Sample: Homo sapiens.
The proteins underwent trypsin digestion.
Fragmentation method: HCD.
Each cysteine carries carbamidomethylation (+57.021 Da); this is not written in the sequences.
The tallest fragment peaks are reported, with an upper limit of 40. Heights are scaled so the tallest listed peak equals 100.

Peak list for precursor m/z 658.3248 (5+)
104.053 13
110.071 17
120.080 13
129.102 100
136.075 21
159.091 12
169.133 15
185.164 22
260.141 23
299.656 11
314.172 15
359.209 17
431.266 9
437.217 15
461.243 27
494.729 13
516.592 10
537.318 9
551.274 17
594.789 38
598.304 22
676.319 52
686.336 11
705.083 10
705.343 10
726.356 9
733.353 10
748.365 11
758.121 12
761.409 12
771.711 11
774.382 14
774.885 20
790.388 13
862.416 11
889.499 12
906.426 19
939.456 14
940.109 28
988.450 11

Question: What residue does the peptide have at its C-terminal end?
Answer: The residue is arginine (R).

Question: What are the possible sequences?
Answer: MKVITCEIAWHNKEPVYSLDFQHGTAGR, probability 0.99

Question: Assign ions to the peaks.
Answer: y5 = 461.243, y6 = 598.304, y6(2+) = 299.656, y7 = 726.356, y8(2+) = 437.217, y9 = 988.450, y9(2+) = 494.729, y10(2+) = 551.274, y11(2+) = 594.789, y12(2+) = 676.319, y14(2+) = 774.382, y14(3+) = 516.592, y20(3+) = 771.711, y24(3+) = 939.456, b2 = 260.141, b3 = 359.209, b7 = 862.416, b12-H2O(2+) = 733.353, int EIA = 314.172, imm(M) = 104.053, imm(H) = 110.071, imm(F) = 120.080, imm(Y) = 136.075, imm(W) = 159.091, y14(2+) iso1 = 774.885

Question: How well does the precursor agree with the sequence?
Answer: Theory gives m/z 658.3276; the error is then -4.2 ppm.

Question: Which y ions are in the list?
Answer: y5, y6, y7, y8, y9, y10, y11, y12, y14, y20 and y24.

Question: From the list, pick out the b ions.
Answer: b2, b3 and b7.